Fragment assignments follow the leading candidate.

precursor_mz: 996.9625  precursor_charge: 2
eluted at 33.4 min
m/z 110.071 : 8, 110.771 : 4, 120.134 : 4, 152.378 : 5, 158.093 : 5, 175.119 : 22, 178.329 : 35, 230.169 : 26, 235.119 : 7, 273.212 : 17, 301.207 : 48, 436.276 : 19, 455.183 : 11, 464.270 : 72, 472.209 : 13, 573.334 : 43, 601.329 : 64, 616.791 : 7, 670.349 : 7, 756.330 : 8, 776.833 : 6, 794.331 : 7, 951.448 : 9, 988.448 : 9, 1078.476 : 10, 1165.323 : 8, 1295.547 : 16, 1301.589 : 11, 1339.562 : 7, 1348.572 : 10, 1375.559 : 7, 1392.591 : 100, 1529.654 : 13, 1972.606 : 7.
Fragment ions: 1392.591 is y11 | 464.270 is b2 | 601.329 is b3 | 301.207 is b1 | 573.334 is a3 | 230.169 is tag ion | 175.119 is y1 | 436.276 is a2 | 273.212 is a1 | 1295.547 is y10 | 472.209 is y3 | 1529.654 is y12 | 455.183 is y3-17 | 988.448 is p-17^2+ | 756.330 is y12-18^2+ | 110.071 is immonium H | 1375.559 is y11-17 | 235.119 is internal HP | 670.349 is y5 | 158.093 is y1-17
Best candidate: (+229.16)-AYHPGC(+57.02)FTC(+57.02)VVC(+57.02)HR
Assignment confidence: 0.99
Precursor mass error: -0.8 ppm | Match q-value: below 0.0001 | Species: Homo sapiens | Measured neutral mass: 1991.910 Da

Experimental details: Taxonomy: Homo sapiens. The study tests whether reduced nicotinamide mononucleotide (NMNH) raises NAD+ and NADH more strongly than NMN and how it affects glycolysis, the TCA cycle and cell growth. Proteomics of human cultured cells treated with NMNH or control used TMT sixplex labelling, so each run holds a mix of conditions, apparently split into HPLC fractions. Sample details: material: cultured cells. Proteins were proteolysed with trypsin. Setup: Orbitrap Fusion Lumos, HCD.